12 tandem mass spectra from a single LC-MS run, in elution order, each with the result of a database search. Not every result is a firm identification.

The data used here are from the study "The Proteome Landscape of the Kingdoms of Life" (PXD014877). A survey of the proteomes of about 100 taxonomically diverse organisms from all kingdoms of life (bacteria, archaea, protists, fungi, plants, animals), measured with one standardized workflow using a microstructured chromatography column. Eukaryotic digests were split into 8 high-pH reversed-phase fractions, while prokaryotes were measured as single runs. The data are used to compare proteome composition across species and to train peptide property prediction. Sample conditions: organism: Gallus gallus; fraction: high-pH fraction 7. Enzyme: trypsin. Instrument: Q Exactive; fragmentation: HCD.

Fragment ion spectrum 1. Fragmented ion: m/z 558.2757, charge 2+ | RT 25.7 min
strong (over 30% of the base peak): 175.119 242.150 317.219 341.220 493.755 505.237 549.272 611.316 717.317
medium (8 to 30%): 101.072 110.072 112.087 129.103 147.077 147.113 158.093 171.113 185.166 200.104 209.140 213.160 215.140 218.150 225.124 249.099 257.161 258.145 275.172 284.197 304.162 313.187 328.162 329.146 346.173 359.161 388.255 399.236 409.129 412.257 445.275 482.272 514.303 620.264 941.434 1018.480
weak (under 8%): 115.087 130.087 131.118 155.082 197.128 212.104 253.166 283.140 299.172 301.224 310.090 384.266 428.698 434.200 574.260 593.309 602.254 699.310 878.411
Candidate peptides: {"PGGALDNSEQK": 0.80, "other": 0.20}
Neutral mass: 1114.537 Da
Peak annotations: {"147.11": "y1", "275.17": "y2", "1018.48": "y10", "155.08": "b2", "212.10": "b3", "283.14": "b4", "129.10": "y1-H2O", "130.09": "y1-NH3", "257.16": "y2-H2O", "258.15": "y2-NH3", "549.27": "parent-H2O++", "101.07": "Imm-Q"}

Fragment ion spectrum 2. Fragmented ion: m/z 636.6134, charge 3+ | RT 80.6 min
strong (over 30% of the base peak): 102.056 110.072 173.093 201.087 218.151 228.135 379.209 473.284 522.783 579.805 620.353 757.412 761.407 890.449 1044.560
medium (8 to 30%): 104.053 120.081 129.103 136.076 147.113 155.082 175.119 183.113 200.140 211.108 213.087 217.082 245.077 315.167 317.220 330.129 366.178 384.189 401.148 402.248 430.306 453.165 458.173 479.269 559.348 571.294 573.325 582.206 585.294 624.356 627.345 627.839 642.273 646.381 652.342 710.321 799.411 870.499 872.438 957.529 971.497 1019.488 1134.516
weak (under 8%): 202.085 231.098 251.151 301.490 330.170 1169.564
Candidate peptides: {"AEETGPGMDEEDSELVAK selected as M+1": 0.99}
Mods: none
Molecular formula: C77H123N19O35S
Theoretical neutral mass: 1905.8150 Da
Protein: Midasin (MDN1, A0A8V0XG49)
Position in protein: 4778-4795
Species: Gallus gallus
Neutral mass: 1906.818 Da (M+1 peak)
Peak annotations: {"147.11": "y1", "218.15": "y2", "317.22": "y3", "430.31": "y4", "559.35": "y5", "646.38": "y6", "761.41": "y7", "890.45": "y8", "1019.49": "y9", "1134.52": "y10", "710.32": "y13++", "201.09": "b2", "330.13": "b3", "642.27": "b7", "129.10": "y1-H2O", "200.14": "y2-H2O", "872.44": "y8-H2O", "173.09": "a2", "330.17": "internal SEL", "401.15": "internal PGMD", "102.06": "Imm-E", "104.05": "Imm-M"}

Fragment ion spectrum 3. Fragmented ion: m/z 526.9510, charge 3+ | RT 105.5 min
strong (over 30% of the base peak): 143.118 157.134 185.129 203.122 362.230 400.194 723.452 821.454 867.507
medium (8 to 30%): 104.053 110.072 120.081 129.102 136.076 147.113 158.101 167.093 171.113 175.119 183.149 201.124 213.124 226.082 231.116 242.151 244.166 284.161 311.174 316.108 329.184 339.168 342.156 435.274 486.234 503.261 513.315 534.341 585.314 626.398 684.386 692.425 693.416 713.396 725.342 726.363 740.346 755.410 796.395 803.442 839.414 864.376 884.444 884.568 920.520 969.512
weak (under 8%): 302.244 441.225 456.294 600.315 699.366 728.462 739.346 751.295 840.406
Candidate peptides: {"RENPLDAVVFH[Carbamidomethyl]PK": 0.40, "other": 0.60}
Neutral mass: 1577.831 Da
Peak annotations: {"147.11": "y1", "244.17": "y2", "585.31": "y4", "684.39": "y5", "969.51": "y8", "400.19": "b3", "796.40": "b7", "129.10": "y1-H2O", "110.07": "Imm-H", "120.08": "Imm-F"}

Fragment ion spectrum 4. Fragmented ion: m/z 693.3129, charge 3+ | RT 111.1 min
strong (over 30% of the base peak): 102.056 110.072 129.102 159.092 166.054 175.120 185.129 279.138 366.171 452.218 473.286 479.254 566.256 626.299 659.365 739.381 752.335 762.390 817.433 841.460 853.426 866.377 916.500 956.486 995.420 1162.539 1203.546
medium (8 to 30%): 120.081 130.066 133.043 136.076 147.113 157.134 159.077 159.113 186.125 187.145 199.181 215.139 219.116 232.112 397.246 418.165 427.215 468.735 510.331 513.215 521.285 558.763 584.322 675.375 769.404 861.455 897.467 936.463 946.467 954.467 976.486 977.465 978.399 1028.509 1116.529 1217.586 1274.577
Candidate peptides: {"M[Oxidation]VEHILNTEENWNSW[Dioxidation]K": 0.85, "other": 0.15}
Mods: oxidation on M1 and dioxidation on W15
Molecular formula: C90H132N24O31S
Theoretical neutral mass: 2076.9211 Da
Neutral mass: 2076.917 Da
Peak annotations: {"147.11": "y1", "452.22": "y3", "566.26": "y4", "752.34": "y5", "866.38": "y6", "995.42": "y7", "513.22": "b4", "626.30": "b5", "739.38": "b6", "853.43": "b7", "427.22": "b7++", "954.47": "b8", "129.10": "y1-H2O", "978.40": "y7-NH3", "936.46": "b8-H2O", "468.74": "b8-H2O++", "219.12": "a2", "102.06": "Imm-E", "110.07": "Imm-H", "159.09": "Imm-W"}

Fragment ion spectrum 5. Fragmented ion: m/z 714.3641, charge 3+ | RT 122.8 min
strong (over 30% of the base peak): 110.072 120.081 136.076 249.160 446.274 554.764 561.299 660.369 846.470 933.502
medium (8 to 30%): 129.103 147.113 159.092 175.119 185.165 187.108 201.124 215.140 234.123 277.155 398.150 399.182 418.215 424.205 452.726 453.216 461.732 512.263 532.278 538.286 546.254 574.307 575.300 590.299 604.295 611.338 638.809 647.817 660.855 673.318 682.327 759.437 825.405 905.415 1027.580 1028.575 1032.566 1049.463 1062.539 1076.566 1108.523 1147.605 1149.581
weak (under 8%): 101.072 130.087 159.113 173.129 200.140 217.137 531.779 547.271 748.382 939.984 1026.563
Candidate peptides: {"NFHLVHSSADVSSVVN[Deamidated]GTLR selected as M+1": 0.90}
Mods: deamidation on N16
Molecular formula: C92H146N28O31
Theoretical neutral mass: 2139.0709 Da
Protein: Multifunctional fusion protein (ALDH4A1, A0A1D5PXI1)
Position in protein: 307-326
Species: Gallus gallus
Neutral mass: 2140.070 Da (M+1 peak)
Peak annotations: {"175.12": "y1", "446.27": "y4", "561.30": "y5", "660.37": "y6", "759.44": "y7", "846.47": "y8", "933.50": "y9", "1032.57": "y10", "1147.61": "y11", "574.31": "y11++", "939.98": "y18++", "399.18": "b3", "512.26": "b4", "611.34": "b5", "748.38": "b6", "418.22": "b7++", "461.73": "b8++", "1108.52": "b10", "554.76": "b10++", "604.30": "b11++", "647.82": "b12++", "905.42": "b8-NH3", "452.73": "b8-H2O++", "453.22": "b8-NH3++", "546.25": "b10-NH3++", "638.81": "b12-H2O++", "682.33": "b13-H2O++", "234.12": "a2", "159.11": "internal VS-CO", "187.11": "internal VS", "215.14": "internal TL", "110.07": "Imm-H", "120.08": "Imm-F"}

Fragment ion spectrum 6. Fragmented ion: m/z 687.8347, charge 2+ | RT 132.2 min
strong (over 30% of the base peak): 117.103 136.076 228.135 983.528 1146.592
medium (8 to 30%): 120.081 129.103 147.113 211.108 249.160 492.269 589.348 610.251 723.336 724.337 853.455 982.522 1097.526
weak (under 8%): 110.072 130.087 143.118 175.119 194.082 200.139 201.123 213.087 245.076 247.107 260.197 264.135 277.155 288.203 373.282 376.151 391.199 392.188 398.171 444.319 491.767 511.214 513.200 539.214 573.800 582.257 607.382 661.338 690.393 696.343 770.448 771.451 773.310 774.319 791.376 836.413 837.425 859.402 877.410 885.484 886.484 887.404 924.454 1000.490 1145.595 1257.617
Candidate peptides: {"YLDEYTPGIFR selected as M+1": 0.75, "other": 0.25}
Neutral mass: 1373.655 Da (M+1 peak)
Peak annotations: {"175.12": "y1", "589.35": "y5", "690.39": "y6", "853.46": "y7", "1097.53": "y9", "277.16": "b2", "249.16": "a2", "120.08": "Imm-F", "136.08": "Imm-Y"}

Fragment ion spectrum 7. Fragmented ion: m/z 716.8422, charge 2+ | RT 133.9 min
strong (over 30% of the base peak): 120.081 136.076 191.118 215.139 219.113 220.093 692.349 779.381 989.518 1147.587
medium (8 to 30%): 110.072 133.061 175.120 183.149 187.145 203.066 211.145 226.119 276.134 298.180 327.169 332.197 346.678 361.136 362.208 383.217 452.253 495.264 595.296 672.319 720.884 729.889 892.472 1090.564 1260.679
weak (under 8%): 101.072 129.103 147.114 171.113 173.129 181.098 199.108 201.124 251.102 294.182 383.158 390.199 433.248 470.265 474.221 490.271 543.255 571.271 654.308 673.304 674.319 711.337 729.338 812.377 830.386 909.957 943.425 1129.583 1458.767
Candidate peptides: {"TLFQPQTSFYSN": 0.99}
Mods: none
Molecular formula: C66H93N15O21
Theoretical neutral mass: 1431.6670 Da
Protein: SEC24 homolog C, COPII coat complex component (SEC24C, A0A3Q2UGR5)
Position in protein: 719-730
Species: Gallus gallus
Neutral mass: 1431.670 Da
Peak annotations: {"133.06": "y1", "220.09": "y2", "383.16": "y3", "943.43": "y8", "215.14": "b2", "362.21": "b3", "490.27": "b4", "203.07": "y2-NH3", "187.15": "a2", "327.17": "internal PQT", "101.07": "Imm-Q", "120.08": "Imm-F", "136.08": "Imm-Y"}

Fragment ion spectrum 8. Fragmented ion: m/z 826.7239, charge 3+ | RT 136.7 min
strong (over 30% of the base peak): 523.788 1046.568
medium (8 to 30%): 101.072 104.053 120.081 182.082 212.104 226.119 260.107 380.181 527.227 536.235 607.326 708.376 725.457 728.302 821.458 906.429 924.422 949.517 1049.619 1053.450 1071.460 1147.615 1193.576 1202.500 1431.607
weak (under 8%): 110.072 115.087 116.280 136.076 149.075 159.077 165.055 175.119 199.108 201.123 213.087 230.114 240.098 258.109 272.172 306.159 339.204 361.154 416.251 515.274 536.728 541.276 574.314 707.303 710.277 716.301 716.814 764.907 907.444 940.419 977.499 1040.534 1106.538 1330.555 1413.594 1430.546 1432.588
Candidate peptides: {"EQTMHTPVM[Oxidation]MQTPQLTSTIMR selected as M+1": 0.95}
Mods: oxidation on M9
Molecular formula: C102H173N29O34S4
Theoretical neutral mass: 2476.1583 Da
Protein: Cohesin subunit SA (STAG2, A0A8V0YJI9)
Position in protein: 1098-1118
Species: Gallus gallus
Neutral mass: 2477.150 Da (M+1 peak)
Peak annotations: {"175.12": "y1", "306.16": "y2", "607.33": "y5", "708.38": "y6", "821.46": "y7", "949.52": "y8", "1046.57": "y9", "523.79": "y9++", "1147.62": "y10", "574.31": "y10++", "258.11": "b2", "728.30": "b6", "924.42": "b8", "1071.46": "b9", "536.24": "b9++", "1202.50": "b10", "1330.56": "b11", "1431.61": "b12", "716.30": "b12++", "515.27": "y9-NH3++", "240.10": "b2-H2O", "1053.45": "b9-H2O", "527.23": "b9-H2O++", "1413.59": "b12-H2O", "707.30": "b12-H2O++", "230.11": "a2", "199.11": "internal TP", "226.12": "internal PQ", "260.11": "internal MQ", "339.20": "internal PQL", "361.15": "internal QTM", "101.07": "Imm-Q", "104.05": "Imm-M", "110.07": "Imm-H"}

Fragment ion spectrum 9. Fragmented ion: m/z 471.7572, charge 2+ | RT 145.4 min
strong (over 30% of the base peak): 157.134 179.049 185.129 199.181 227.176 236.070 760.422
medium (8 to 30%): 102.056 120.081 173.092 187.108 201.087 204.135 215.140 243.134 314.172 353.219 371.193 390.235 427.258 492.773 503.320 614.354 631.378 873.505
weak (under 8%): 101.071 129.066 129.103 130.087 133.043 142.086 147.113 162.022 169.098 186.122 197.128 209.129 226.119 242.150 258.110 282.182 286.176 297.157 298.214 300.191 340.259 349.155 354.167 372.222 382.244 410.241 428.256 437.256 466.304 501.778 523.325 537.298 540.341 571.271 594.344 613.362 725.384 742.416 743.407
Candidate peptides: {"GAPAIALLGC[Carbamidomethyl]": 0.90}
Mods: carbamidomethylation on C10
Molecular formula: C41H71N11O12S
Theoretical neutral mass: 941.5004 Da
Protein: Methylthioribose-1-phosphate isomerase (MRI1, A0A8V0XJU7)
Position in protein: 60-69
Species: Gallus gallus
Neutral mass: 941.500 Da
Peak annotations: {"179.05": "y1", "236.07": "y2", "349.16": "y3", "129.07": "b2", "226.12": "b3", "297.16": "b4", "410.24": "b5", "101.07": "a2", "382.24": "a5", "133.04": "Imm-C(cam)"}

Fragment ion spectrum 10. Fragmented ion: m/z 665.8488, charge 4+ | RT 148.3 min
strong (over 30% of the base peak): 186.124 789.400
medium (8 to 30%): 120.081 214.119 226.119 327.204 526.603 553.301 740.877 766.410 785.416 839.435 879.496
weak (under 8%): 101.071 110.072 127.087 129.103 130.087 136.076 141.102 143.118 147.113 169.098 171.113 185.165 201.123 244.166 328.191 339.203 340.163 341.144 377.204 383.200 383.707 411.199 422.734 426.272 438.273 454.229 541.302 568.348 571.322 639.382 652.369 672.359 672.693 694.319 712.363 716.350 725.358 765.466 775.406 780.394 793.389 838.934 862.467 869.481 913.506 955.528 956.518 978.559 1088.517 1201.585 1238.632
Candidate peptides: {"NVLVDPQLVPGGGAAE[Carbamidomethyl]MAVSHALTEK": 0.20, "NVLVDPQLVPGGGAAEM[Carbamidomethyl]AVSHALTEK": 0.15, "other": 0.65}
The doubt is over which residue is modified.
Neutral mass: 2659.366 Da
Peak annotations (top candidate): {"147.11": "y1", "377.20": "y3", "785.42": "y7", "955.53": "y9", "793.39": "y16++", "214.12": "b2", "327.20": "b3", "426.27": "b4", "541.30": "b5", "766.41": "b7", "879.50": "b8", "978.56": "b9", "129.10": "y1-H2O", "130.09": "y1-NH3", "862.47": "b8-NH3", "186.12": "a2", "339.20": "internal PQL", "340.16": "internal PGGGA", "341.14": "internal DPQ", "411.20": "internal PGGGAA", "438.27": "internal PQLV", "454.23": "internal DPQL", "101.07": "Imm-Q", "110.07": "Imm-H"}

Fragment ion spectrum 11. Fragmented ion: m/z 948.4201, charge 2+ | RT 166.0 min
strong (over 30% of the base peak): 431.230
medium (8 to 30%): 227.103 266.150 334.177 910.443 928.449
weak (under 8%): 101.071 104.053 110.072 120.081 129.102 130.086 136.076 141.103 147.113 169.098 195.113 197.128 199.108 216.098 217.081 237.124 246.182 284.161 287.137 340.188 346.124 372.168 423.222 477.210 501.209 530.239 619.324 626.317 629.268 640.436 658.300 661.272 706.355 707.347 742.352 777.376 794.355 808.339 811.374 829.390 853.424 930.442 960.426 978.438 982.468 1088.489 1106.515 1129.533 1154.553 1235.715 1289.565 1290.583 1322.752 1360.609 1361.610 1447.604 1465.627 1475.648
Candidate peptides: {"FGQGSAMEGLGAMGGNPPAF": 0.90}
Mods: none
Molecular formula: C82H122N22O26S2
Theoretical neutral mass: 1894.8342 Da
Neutral mass: 1894.826 Da
Peak annotations: {"237.12": "y2", "334.18": "y3", "431.23": "y4", "477.21": "b5", "808.34": "b8", "978.44": "b10", "1465.63": "b16", "372.17": "b4-H2O", "530.24": "b6-H2O", "661.27": "b7-H2O", "960.43": "b10-H2O", "1088.49": "b12-H2O", "1447.60": "b16-H2O", "141.10": "internal PA-CO", "169.10": "internal PA", "195.11": "internal PP", "216.10": "internal GSA", "266.15": "internal PPA", "101.07": "Imm-Q", "104.05": "Imm-M", "120.08": "Imm-F"}

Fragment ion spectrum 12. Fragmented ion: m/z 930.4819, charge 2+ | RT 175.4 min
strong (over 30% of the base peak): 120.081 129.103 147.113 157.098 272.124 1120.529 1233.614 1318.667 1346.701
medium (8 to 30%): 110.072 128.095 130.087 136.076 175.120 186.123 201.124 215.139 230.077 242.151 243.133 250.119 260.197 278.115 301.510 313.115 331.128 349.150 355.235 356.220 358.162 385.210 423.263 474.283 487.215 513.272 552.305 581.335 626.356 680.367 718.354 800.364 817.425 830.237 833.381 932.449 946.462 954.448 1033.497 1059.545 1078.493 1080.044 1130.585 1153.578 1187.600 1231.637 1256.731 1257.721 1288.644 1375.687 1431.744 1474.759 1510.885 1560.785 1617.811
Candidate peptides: {"GDVLQLLSTVDEDWIR selected as M+1": 0.98}
Mods: none
Molecular formula: C82H131N21O28
Theoretical neutral mass: 1857.9472 Da
Protein: RUN and SH3 domain containing 1 (RUSC1, A0A8V1ADJ9)
Position in protein: 800-815
Species: Gallus gallus
Neutral mass: 1858.949 Da (M+1 peak)
Peak annotations: {"175.12": "y1", "474.28": "y3", "718.35": "y5", "833.38": "y6", "932.45": "y7", "1033.50": "y8", "1120.53": "y9", "1233.61": "y10", "1346.70": "y11", "1474.76": "y12", "272.12": "b3", "385.21": "b4", "513.27": "b5", "626.36": "b6", "355.24": "internal LQL"}